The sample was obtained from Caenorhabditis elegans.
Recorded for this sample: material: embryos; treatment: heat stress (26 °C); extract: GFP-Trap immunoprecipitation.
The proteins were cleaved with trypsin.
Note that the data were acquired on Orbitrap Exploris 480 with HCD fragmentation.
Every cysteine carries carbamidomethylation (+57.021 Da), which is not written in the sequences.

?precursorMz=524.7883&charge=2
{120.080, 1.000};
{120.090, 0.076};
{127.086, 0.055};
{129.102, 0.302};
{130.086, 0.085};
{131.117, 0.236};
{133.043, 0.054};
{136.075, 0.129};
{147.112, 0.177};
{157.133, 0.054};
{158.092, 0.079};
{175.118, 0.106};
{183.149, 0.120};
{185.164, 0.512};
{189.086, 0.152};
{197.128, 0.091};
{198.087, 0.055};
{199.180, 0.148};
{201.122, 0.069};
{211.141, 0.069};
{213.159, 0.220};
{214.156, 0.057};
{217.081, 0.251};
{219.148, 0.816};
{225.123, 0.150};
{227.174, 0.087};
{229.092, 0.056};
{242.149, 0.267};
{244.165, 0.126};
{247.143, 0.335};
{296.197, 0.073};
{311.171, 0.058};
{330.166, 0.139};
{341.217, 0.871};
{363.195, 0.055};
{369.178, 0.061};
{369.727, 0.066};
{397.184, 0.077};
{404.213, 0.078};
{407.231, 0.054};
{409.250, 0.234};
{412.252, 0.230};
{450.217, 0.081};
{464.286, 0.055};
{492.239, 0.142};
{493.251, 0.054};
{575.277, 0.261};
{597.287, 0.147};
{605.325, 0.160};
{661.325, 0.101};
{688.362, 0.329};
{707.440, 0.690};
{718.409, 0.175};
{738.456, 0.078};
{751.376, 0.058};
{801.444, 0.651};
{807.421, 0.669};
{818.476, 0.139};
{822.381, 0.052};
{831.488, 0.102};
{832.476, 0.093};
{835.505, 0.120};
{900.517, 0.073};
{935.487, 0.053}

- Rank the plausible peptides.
  IQPIFSSEK (0.99)

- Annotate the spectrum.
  {"120.080": "F immonium", "807.421": "y7", "129.102": "y1-H2O", "242.149": "b2", "147.112": "y1", "225.123": "b2-NH3", "597.287": "y5", "130.086": "y1-NH3", "450.217": "y4", "404.213": "y7^2", "214.156": "a2", "935.487": "y8"}

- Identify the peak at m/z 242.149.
  Peak m/z 242.149 -> b2: the first 2 residues (IQ), charge 1+.

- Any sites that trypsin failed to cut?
  None present.

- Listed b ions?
  b2.